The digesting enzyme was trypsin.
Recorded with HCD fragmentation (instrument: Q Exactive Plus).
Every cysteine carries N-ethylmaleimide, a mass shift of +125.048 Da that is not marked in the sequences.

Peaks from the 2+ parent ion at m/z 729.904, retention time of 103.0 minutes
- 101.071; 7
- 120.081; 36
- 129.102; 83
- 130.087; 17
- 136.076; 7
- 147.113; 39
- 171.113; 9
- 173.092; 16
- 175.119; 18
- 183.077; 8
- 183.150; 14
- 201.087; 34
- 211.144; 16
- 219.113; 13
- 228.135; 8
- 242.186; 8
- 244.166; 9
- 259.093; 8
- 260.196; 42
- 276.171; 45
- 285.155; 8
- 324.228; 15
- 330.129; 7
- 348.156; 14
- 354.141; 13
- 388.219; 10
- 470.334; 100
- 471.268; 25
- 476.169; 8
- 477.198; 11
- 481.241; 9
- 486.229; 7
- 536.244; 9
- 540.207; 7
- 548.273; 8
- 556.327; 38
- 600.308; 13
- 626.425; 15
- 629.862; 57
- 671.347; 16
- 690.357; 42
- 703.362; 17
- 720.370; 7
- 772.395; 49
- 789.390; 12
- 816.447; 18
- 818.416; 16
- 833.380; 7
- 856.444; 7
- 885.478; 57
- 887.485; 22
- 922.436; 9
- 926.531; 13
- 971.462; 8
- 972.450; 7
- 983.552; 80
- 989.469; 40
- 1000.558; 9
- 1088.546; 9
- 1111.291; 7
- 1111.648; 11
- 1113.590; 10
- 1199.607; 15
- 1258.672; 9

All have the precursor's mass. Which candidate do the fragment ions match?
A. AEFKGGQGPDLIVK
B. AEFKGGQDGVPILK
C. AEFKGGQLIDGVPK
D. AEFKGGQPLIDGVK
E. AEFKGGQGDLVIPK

B, peptide AEFKGGQDGVPILK.

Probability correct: 99%
Peak labels: 101.07 = immonium Q, 120.08 = immonium F, 129.10 = y1-H2O, 130.09 = y1-NH3, 147.11 = y1, 173.09 = a2, 183.08 = b2-H2O, 183.15 = int. PI-CO, 201.09 = b2, 211.14 = int. PI, 242.19 = y2-H2O, 260.20 = y2, 276.17 = int. FK, 324.23 = int. PIL, 348.16 = b3, 470.33 = y4, 486.23 = b10-H2O 2+, 556.33 = y11 2+, 600.31 = b12 2+, 626.43 = y6, 629.86 = y12 2+, 833.38 = b8, 926.53 = y9, 971.46 = b10-H2O, 972.45 = b10-NH3, 983.55 = y10, 989.47 = b10, 1111.65 = y11, 1199.61 = b12
Looks chimeric with: FAEEVITAEPAQR [z=2] - 175.12 = y1, 219.11 = b2, 471.27 = y4, 477.20 = b4, 671.35 = y6, 772.40 = y7, 885.48 = y8, 1113.59 = y10